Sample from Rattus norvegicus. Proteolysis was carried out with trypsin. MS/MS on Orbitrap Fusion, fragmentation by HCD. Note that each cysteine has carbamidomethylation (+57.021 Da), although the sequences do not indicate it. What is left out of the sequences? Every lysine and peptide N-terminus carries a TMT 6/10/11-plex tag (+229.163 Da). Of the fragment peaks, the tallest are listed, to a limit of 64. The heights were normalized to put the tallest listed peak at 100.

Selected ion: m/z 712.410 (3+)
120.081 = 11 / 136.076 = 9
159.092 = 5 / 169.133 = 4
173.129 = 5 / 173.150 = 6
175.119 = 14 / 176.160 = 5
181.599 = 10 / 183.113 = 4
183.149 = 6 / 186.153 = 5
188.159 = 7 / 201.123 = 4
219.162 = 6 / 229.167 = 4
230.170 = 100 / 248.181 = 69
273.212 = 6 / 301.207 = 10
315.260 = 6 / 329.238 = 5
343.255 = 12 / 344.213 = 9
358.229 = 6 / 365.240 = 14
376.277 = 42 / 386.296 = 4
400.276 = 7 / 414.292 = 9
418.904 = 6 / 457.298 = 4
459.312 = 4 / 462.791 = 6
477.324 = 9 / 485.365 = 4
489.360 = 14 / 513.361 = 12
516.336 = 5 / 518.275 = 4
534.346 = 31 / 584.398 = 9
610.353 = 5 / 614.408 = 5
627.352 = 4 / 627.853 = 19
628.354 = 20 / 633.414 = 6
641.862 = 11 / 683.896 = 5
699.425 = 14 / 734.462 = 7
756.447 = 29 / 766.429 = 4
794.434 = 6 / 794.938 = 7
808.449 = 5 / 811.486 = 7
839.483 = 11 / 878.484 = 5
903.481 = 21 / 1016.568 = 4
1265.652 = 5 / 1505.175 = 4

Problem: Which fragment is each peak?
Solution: {"whole tag": 230.170, "a1": 315.260, "b1": 343.255, "y1": 376.277, "b2": 400.276, "y2-H2O": 459.312, "y2": 477.324, "a3": 485.365, "b3": 513.361, "y3-H2O": 516.336, "y3": 534.346, "b4": 584.398, "y4": 633.414, "b5": 699.425, "y5": 734.462, "b6": 756.447, "b7-CH4SO": 839.483, "b7": 903.481, "b8": 1016.568}

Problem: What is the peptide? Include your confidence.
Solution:
* LGIADGM[+15.9949]LQTGVTVGTK | 0.99

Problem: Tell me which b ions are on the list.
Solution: b1, b2, b3, b4, b5, b6, b7 and b8.

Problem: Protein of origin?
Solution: Reticulon 4 interacting protein 1 (Rtn4ip1, A0ABK0LH61), residues 311 to 327.

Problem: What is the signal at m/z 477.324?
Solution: At m/z 477.324 the ion is y2, which denotes the last 2 residues (TK), charge 1+.